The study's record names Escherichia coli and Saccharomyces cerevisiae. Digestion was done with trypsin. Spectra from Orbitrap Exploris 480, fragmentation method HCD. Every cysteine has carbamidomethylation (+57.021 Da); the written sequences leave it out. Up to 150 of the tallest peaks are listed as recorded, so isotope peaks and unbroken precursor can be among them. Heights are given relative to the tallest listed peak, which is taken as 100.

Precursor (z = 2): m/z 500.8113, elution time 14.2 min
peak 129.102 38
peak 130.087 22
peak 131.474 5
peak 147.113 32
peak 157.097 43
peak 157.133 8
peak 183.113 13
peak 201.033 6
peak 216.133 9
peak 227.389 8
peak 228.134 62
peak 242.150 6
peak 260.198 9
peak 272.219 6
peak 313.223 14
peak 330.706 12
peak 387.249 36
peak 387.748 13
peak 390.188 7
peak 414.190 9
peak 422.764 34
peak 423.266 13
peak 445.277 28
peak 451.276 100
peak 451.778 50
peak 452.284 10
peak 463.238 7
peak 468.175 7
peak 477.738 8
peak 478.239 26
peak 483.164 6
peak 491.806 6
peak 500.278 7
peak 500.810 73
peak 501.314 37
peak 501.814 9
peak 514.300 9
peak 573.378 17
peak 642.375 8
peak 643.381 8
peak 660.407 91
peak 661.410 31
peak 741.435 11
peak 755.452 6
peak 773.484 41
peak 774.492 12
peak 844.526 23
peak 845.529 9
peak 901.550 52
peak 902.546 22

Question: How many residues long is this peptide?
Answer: The peptide is 10 residues long.

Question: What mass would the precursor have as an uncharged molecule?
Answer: 999.608 Da, which is the difference m/z − 1.00728 multiplied by 2.

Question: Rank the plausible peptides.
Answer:
  VGALSKGQLK	0.99

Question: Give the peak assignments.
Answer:
147.113  y1
260.198  y2
445.277  y4
573.378  y5
660.407  y6
330.706  y6++
773.484  y7
387.249  y7++
844.526  y8
422.764  y8++
901.550  y9
451.276  y9++
157.097  b2
228.134  b3
741.435  b8
130.087  y1-NH3
129.102  a2
491.806  parent-H2O++
500.810  parent++
216.133  internal-SK
242.150  internal-QL
387.748  y7++ isotope
423.266  y8++ isotope
451.778  y9++ isotope
452.284  y9++ 2nd isotope
501.314  parent++ isotope
501.814  parent++ 2nd isotope
661.410  y6 isotope
774.492  y7 isotope
845.529  y8 isotope
902.546  y9 isotope